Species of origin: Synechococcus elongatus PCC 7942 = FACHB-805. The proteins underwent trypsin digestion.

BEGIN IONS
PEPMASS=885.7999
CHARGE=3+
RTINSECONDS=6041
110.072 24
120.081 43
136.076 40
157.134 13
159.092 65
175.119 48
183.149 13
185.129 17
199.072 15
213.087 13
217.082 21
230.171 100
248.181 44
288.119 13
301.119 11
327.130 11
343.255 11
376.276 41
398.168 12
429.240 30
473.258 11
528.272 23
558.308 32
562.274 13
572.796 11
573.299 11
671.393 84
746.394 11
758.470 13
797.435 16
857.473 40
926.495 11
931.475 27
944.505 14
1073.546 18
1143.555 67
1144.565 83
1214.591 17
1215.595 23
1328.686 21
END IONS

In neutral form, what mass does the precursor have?
Subtract 1.00728 from the m/z and multiply the result by 3: 2654.378 Da.

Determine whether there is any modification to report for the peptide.
Reportable modification: yes; a TMT 6/10/11-plex tag on the N-terminus.

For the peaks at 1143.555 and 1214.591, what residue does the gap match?
The step is 71.036; alanine (A) has residue mass 71.037 and matches it.

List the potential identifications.
* (tmt)-AEQLWSEAIALAPDNAALWSNR (secure, 99%)

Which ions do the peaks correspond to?
157.134  int(AI-28)
159.092  imm(W)
175.119  y1
185.129  int(AI)
199.072  int(SE-18)
213.087  int(PD)
217.082  int(SE)
230.171  whole tag
288.119  int(SEA)
327.130  int(PDN)
398.168  int(APDN)
558.308  b3
562.274  y4
671.393  b4
746.394  y6
857.473  b5
926.495  b6-18
931.475  y8
944.505  b6
1073.546  b7
1143.555  y10
1144.565  y10 M+1
1214.591  y11
1215.595  y11 M+1

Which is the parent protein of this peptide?
TPR repeat (Synpcc7942_1972, Q31LR7), residues 44 to 65.